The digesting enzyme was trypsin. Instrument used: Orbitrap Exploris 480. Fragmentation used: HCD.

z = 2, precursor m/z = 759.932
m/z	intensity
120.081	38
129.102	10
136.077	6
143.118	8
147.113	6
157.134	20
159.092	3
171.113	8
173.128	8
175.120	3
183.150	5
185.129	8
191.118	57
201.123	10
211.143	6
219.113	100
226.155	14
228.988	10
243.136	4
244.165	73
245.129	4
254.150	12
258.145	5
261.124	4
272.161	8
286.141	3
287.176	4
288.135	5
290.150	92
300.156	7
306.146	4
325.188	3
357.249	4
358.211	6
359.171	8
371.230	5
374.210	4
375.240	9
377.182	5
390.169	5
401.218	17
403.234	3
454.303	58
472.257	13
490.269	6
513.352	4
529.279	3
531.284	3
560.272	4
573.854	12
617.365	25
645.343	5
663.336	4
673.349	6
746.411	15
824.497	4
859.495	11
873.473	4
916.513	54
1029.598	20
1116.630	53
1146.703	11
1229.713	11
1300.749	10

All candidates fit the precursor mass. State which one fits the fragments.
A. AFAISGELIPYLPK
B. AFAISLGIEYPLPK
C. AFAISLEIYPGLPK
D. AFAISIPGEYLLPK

Select B (AFAISLGIEYPLPK).

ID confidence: 99%
Peak labels: imm(F) (120.08); y(1)-H2O (129.10); imm(Y) (136.08); int LG-CO (143.12); y(1) (147.11); int AI-CO (157.13); int LG (171.11); int IS-CO (173.13); int PL-CO (183.15); int AI (185.13); a(2) (191.12); int IS (201.12); int PL (211.14); b(2) (219.11); y(2)-H2O (226.16); int IE (243.14); y(2) (244.17); int AIS-H2O (254.15); int SLG (258.15); int YP (261.12); int AIS (272.16); b(3) (290.15); int GIE (300.16); y(3) (357.25); int ISLG (371.23); int YPL (374.21); a(4) (375.24); int EYP (390.17); b(4) (403.23); y(4) (454.30); b(5)-H2O (472.26); b(5) (490.27); y(5) (617.37); y(6) (746.41); y(7) (859.50); y(8) (916.51); y(9) (1029.60); y(10) (1116.63); y(11) (1229.71); y(12) (1300.75)